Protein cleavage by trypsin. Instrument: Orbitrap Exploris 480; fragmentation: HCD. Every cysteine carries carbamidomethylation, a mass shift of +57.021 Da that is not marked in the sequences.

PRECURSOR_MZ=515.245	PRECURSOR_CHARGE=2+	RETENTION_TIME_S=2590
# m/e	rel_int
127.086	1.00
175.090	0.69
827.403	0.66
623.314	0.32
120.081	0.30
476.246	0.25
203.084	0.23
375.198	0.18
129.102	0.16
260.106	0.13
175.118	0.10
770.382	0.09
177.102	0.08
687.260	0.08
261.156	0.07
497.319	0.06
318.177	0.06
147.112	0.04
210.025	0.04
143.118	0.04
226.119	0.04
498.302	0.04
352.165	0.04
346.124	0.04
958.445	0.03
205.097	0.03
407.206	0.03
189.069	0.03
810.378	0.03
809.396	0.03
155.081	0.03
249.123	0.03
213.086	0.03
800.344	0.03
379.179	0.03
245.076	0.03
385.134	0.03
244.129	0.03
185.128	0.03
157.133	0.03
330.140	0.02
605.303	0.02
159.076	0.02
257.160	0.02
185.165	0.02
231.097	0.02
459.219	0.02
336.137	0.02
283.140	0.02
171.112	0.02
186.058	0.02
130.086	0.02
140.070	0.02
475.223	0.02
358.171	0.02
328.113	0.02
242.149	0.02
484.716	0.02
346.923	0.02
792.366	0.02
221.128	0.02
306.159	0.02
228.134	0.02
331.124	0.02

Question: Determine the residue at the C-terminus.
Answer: That is lysine (K).

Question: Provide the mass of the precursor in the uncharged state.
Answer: First m/z − 1.00728, then × 2: 1028.475 Da.

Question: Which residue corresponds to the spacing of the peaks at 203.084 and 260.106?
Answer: Peak-to-peak difference 57.022; matches glycine (G), residue mass 57.021.

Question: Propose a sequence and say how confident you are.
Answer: AMGFFTGGNK
Confidence in the match: 99%

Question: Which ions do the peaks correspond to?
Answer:
- y1, 147.11
- y2, 261.16
- y3, 318.18
- y4, 375.20
- y5, 476.25
- y6, 623.31
- y7, 770.38
- y8, 827.40
- y9, 958.45
- b2, 203.08
- b3, 260.11
- y1-18, 129.10
- y1-17, 130.09
- y2-17, 244.13
- y4-17, 358.17
- y5-17, 459.22
- y6-18, 605.30
- y8-18, 809.40
- y8-17, 810.38
- a2, 175.09
- internal-TG, 159.08
- internal-GF-28, 177.10
- internal-MG, 189.07
- internal-GF, 205.10
- internal-FT-28, 221.13
- internal-FT, 249.12
- internal-TGGN, 330.14
- internal-MGF, 336.14
- internal-GFF, 352.17
- imm F, 120.08

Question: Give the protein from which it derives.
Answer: 35 kDa seed maturation protein (pGmPM18, Q9ZTY1, Glycine max), residues 224 to 233; it is shared, with other genes numbering 1.

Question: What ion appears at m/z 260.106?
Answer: mz=260.106; ion=b3; description=the first 3 residues (AMG), charge 1+

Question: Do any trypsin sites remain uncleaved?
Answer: There are none.